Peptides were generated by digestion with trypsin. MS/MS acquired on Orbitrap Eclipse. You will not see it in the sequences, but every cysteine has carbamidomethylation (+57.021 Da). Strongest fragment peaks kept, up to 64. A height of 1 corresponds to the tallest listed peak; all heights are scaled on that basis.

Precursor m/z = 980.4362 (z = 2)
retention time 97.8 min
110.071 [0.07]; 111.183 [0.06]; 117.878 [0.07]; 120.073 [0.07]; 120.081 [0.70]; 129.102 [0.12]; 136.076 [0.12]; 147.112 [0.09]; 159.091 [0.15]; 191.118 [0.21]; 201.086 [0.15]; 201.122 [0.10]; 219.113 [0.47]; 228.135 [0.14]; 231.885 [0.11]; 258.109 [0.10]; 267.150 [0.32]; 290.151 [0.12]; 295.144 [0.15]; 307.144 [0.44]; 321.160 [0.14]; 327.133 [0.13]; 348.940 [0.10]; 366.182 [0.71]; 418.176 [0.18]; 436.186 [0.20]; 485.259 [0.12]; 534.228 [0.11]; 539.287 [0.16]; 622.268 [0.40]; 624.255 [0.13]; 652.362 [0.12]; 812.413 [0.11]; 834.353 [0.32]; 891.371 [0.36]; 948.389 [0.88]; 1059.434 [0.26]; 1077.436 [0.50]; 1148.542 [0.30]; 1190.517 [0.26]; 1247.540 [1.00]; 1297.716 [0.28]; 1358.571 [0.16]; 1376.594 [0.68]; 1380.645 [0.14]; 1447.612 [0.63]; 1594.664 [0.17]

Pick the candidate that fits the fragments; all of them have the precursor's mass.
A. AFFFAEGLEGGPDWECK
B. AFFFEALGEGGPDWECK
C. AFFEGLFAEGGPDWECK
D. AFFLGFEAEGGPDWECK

A - AFFFAEGLEGGPDWECK. Ion types: b and y; matched: 15 for A, 13 for B, 12 for C and 12 for D.

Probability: 0.99
Assigned peaks: 120.081 (Imm-F), 129.102 (y1-H2O), 147.112 (y1), 159.091 (Imm-W), 191.118 (a2), 201.086 (AE internal), 219.113 (b2), 258.109 (AEG internal), 267.150 (FF-CO internal), 295.144 (FF internal), 307.144 (y2), 327.133 (GGPD internal), 366.182 (b3), 418.176 (y3-H2O), 436.186 (y3), 622.268 (y4), 834.353 (y6), 891.371 (y7), 948.389 (y8), 1059.434 (y9-H2O), 1077.436 (y9), 1190.517 (y10), 1247.540 (y11), 1358.571 (y12-H2O), 1376.594 (y12), 1447.612 (y13), 1594.664 (y14)